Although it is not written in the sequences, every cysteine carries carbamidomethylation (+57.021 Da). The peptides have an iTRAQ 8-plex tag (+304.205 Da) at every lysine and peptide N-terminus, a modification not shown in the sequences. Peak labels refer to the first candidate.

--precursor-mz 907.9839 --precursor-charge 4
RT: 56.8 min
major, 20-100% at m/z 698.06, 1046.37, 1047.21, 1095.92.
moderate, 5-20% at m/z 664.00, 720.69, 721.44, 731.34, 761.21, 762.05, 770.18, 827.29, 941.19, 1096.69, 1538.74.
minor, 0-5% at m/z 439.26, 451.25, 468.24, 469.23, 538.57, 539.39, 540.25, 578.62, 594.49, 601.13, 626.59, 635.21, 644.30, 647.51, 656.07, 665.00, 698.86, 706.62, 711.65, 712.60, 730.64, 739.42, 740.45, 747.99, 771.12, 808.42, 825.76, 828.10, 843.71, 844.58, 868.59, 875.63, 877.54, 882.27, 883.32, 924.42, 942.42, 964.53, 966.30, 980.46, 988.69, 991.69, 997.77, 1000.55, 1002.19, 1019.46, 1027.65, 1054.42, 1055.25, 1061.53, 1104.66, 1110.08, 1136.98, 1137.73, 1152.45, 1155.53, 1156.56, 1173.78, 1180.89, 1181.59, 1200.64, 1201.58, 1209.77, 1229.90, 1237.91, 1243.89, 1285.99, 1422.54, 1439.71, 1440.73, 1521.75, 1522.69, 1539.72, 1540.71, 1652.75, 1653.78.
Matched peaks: 468.24 = b1; 469.23 = b1+i; 539.39 = b2; 540.25 = b2+i; 664.00 = b9^2; 698.06 = y16^3; 720.69 = b10^2; 739.42 = b4; 740.45 = b4+i; 770.18 = b11^2; 827.29 = y12^2; 941.19 = y14^2; 1046.37 = y16^2; 1095.92 = y17^2; 1155.53 = b7; 1156.56 = b7+i; 1180.89 = y19^2; 1200.64 = y8; 1201.58 = y8+i; 1439.71 = b10; 1440.73 = b10+i; 1521.75 = b11-NH3; 1522.69 = b11-NH3+i
Candidates, best first:
1. YASICQQNGIVPIVEPEILPDGDHDLK (99%)
Mods: only the fixed ones
Molecular formula: C147[13C]14H258N40[15N]2O50S
Intensity explained: 58%
Precursor neutral mass: 3627.906 Da

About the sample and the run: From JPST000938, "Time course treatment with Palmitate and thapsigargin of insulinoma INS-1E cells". Sample origin: Rattus rattus. Digestion of the proteins employed trypsin. Run on LTQ Orbitrap Velos, fragmented with CID. The fragment scans are low resolution (about ±0.5 m/z).